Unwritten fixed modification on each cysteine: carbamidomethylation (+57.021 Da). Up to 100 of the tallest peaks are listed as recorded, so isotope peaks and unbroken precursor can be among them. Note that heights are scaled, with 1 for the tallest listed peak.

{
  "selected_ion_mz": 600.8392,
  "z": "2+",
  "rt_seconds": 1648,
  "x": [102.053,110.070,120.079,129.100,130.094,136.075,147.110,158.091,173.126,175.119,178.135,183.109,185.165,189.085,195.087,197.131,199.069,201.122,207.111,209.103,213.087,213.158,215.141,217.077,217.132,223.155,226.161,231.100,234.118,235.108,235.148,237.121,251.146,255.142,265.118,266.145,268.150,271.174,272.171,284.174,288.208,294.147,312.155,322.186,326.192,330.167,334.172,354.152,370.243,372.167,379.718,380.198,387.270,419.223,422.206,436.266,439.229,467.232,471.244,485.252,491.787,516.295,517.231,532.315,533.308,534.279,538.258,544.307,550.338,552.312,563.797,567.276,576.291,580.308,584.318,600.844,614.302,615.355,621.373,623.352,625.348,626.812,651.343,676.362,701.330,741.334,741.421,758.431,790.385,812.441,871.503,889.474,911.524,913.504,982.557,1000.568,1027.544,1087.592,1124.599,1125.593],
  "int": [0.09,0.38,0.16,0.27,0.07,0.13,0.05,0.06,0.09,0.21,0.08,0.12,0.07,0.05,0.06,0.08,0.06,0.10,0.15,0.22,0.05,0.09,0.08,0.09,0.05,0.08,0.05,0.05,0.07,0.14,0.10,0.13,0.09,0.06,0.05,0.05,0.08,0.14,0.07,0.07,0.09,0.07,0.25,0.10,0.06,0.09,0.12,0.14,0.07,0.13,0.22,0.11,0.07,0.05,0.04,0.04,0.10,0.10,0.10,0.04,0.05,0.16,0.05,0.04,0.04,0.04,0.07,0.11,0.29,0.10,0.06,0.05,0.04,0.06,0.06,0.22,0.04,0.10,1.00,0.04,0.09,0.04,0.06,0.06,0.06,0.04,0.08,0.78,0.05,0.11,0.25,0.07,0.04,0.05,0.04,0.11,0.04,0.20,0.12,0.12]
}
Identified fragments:
ion	m/z
y1 +R	175.12
y2 +L	288.21
y3 +V	387.27
y4 +Y	550.34
y5 +A	621.37
y6 +H	758.43
y6(2+)	379.72
y7 +L	871.50
y7(2+)	436.27
y8 +E	1000.57
y9 +S	1087.59
y9(2+)	544.31
b2 +LS	201.12
b3 +E	330.17
b5 +LH	580.31
b6 +A	651.34
y1-NH3	158.09
y2-NH3	271.17
y3-NH3	370.24
y4-NH3	533.31
y8-H2O	982.56
y8-H2O(2+)	491.79
b3-H2O	312.16
a2	173.13
a5	552.31
a6	623.35
p(2+)	600.84
int. HA	209.10
int. AY	235.11
int. LHA	322.19
int. HAY	372.17
int. LHAY	485.25
H immonium	110.07
Y immonium	136.08
Leading candidate: LSELHAYVLR
Posterior probability: 99%
Other possibilities: none found
Elemental formula: C55H89N15O15
Calculated mass: 1199.6663 Da
Share of listed intensity explained: 53%
Bond coverage: 9 of 9
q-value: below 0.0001
Observed mass: 1199.664 Da
Stretches of unproven order: none

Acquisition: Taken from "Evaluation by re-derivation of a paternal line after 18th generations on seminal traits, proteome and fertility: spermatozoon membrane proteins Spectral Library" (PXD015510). Sample origin: Oryctolagus cuniculus cuniculus. Sample details: strain: paternal line R; material: spermatozoa. enzyme=trypsin. Measured on TripleTOF 5600.